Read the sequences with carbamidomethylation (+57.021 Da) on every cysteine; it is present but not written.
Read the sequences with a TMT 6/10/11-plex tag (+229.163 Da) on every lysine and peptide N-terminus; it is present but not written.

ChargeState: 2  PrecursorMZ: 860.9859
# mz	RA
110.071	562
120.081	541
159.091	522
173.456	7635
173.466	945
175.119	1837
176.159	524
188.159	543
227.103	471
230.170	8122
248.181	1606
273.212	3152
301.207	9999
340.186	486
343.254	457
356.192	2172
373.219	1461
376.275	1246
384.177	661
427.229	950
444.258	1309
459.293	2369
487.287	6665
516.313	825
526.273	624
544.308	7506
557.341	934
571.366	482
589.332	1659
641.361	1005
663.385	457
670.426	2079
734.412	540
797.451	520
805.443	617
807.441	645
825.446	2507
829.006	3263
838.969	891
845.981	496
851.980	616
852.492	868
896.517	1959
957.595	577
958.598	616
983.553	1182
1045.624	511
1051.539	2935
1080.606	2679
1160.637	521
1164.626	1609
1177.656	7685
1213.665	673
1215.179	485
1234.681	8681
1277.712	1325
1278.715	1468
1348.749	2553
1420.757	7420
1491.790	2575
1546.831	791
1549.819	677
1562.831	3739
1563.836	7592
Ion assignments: 301.207 [b1+]; 1234.681 [y12+]; 230.170 [whole tag]; 1177.656 [y11+]; 544.308 [b3+]; 1420.757 [y13+]; 487.287 [b2+]; 273.212 [a1+]; 1051.539 [b8+]; 1080.606 [y10+]; 1348.749 [b11+]; 825.446 [b6+]; 459.293 [a2+]; 356.192 [y3-NH3+]; 670.426 [y6+]; 896.517 [y8+]; 175.119 [y1+]; 589.332 [y11++]; 1164.626 [b9+]; 1278.715 [b10+ iso1]; 373.219 [y3+]; 1277.712 [b10+]; 444.258 [y4+]; 983.553 [y9+]; 641.361 [b4+]; 427.229 [y4-NH3+]; 557.341 [y5+]; 516.313 [a3+]; 807.441 [b6-H2O+]; 851.980 [p-H2O++]; 159.091 [imm(W)]; 1160.637 [y11-NH3+]; 797.451 [a6+]; 340.186 [internal-PEL]; 227.103 [internal-PE]
Sequences that fit:
1) AWGPPSPELLAPTR - 0.99
Formula: C77[13C]4H126N19[15N]O21; Calculated monoisotopic mass: 1719.9511 Da; Mass error: +3.6 ppm; Explained intensity: 70%; Cleavages seen: 11 of 13; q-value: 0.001; Protein match: Cathepsin F (CTSF, Q9UBX1); Location: 31-44; Organism: Homo sapiens; Cleavage: one end was not made by the enzyme; Residues whose order the peaks leave open: P7-E8, P12-T13

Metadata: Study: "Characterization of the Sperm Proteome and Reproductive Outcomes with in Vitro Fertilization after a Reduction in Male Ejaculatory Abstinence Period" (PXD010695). Sample organism: Homo sapiens. The sample: material: sperm from semen; clinical group: normal. Protease for the digest: trypsin. Mass spectrometer Orbitrap Fusion, fragmentation HCD.